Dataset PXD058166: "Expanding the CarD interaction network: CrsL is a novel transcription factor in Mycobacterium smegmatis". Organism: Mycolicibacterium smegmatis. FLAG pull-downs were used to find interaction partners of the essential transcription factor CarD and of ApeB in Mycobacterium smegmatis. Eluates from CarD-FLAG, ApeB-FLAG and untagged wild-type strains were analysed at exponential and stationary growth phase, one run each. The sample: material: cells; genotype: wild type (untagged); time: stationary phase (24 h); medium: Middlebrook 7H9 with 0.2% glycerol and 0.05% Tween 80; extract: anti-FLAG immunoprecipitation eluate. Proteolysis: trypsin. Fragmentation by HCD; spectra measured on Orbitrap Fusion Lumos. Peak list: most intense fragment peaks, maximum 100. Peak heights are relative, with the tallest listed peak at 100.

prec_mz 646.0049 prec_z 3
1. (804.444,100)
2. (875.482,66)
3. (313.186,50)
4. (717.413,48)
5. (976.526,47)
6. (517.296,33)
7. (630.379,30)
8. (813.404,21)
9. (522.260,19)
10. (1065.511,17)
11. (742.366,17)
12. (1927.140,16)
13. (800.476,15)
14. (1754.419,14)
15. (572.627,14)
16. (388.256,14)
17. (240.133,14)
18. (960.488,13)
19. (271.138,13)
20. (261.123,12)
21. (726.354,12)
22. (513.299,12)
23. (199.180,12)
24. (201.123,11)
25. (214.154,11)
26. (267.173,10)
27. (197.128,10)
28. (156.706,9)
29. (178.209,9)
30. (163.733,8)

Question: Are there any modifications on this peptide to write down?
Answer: No reportable modification.

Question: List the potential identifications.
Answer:
  IAQLSGGDAFTASSLEQLK	high, 99%

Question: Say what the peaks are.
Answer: 388.26 y(3) | 517.30 y(4) | 630.38 y(5) | 717.41 y(6) | 804.44 y(7) | 875.48 y(8) | 976.53 y(9) | 313.19 b(3) | 513.30 b(5) | 742.37 b(8) | 813.40 b(9) | 960.49 b(10) | 201.12 int(LS)

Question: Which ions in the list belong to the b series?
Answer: b3, b5, b8, b9 and b10.

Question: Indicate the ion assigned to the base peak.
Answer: m/z 804.444 is assigned as y(7), that is, the last 7 residues (SSLEQLK), charge 1+.

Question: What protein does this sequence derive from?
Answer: UPF0353 protein (MSMEI_3068, I7G1C3), residues 270 to 288 (other genes whose proteins hold it: 1).